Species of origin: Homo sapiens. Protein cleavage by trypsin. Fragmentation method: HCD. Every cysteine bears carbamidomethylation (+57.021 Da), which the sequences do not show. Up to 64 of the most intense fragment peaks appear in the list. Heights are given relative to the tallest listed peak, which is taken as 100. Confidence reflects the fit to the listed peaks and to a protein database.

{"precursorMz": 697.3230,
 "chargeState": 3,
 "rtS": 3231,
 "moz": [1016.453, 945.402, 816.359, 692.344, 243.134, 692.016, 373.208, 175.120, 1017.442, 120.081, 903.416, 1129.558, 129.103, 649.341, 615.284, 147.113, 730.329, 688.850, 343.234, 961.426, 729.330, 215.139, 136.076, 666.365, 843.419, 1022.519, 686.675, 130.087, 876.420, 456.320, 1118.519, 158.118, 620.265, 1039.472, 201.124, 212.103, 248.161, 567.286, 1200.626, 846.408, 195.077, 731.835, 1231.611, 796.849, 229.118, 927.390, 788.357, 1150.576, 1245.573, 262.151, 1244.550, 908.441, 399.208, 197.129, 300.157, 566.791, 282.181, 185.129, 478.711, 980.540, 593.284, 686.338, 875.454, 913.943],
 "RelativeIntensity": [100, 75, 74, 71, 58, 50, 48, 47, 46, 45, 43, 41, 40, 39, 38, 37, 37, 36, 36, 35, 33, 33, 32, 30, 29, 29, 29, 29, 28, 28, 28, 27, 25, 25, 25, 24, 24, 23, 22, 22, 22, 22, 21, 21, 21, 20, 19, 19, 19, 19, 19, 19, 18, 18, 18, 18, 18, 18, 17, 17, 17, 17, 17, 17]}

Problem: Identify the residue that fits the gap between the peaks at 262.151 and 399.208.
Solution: Here the gap is 137.057, a match for histidine (H) with its residue mass of 137.059.

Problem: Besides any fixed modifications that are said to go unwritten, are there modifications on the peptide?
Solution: Yes. Modification(s): deamidation on Q12.

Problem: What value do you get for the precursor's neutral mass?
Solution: (m/z − 1.00728) × 3 = 2088.947 Da.

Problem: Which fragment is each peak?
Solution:
- 175.12: y1
- 262.15: y2
- 399.21: y3
- 615.28: y5
- 729.33: y6
- 816.36: y7
- 945.40: y8
- 1244.55: y11
- 731.84: y13^2
- 212.10: b2
- 846.41: b8
- 961.43: b9
- 927.39: y8-H2O
- 195.08: b2-NH3
- 300.16: internal VEA
- 120.08: imm. F

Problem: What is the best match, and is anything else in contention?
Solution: NPSTVEAFDLAQ[+0.9840]SNSEHSR
Estimated confidence: very high, 99%